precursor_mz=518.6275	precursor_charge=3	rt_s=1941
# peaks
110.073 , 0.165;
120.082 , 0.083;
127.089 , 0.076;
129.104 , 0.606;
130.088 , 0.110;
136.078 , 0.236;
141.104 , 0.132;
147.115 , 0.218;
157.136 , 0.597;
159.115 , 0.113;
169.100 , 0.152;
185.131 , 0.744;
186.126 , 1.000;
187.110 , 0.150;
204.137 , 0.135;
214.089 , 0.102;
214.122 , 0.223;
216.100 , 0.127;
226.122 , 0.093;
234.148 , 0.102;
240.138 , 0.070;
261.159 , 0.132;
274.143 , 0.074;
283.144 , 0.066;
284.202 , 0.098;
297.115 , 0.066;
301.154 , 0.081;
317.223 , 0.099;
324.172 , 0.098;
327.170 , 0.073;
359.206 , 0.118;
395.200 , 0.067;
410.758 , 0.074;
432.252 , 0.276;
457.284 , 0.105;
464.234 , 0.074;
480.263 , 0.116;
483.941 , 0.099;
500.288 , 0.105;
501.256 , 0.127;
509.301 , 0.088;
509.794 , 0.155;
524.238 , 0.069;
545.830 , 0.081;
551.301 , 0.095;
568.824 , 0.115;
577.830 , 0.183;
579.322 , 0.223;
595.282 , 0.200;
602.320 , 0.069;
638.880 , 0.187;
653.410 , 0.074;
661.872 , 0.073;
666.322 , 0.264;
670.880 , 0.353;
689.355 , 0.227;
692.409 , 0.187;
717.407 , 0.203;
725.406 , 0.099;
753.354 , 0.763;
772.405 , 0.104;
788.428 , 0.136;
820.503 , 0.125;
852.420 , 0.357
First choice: NVSVHTAKPGM[Oxidation]VIGK (confidence 85%); or NVSVHTAKP[Oxidation]GMVIGK (confidence 15%)
Formula: C67H116N20O20S
Calculated monoisotopic mass: 1552.8395 Da
Error: +13.6 ppm
Intensity explained: 39%
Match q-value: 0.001
Peptide ends: one end was not made by the enzyme
Residues whose order the peaks leave open: N1-V2, T6-K8, P9-V12
Annotation, taking the likeliest candidate: 147.12 y1, 204.14 y2, 317.22 y3, 159.12 y3++, 717.41 y7, 359.21 y7++, 509.30 y10++, 577.83 y11++, 670.88 y13++, 214.12 b2, 301.15 b3, 129.10 y1-H2O, 130.09 y1-NH3, 187.11 y2-NH3, 653.41 y7-CH4SO, 545.83 y11-CH4SO++, 568.82 y11-H2O++, 638.88 y13-CH4SO++, 661.87 y13-H2O++, 283.14 b3-H2O, 186.13 a2, 324.17 int SVH, 110.07 immonium H

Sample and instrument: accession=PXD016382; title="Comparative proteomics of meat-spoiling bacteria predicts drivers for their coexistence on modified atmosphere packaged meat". The sample: material: bacterial cells; medium: meat simulation medium; time: exponential growth phase. Protease used: trypsin. These are HCD spectra acquired on Q Exactive HF-X.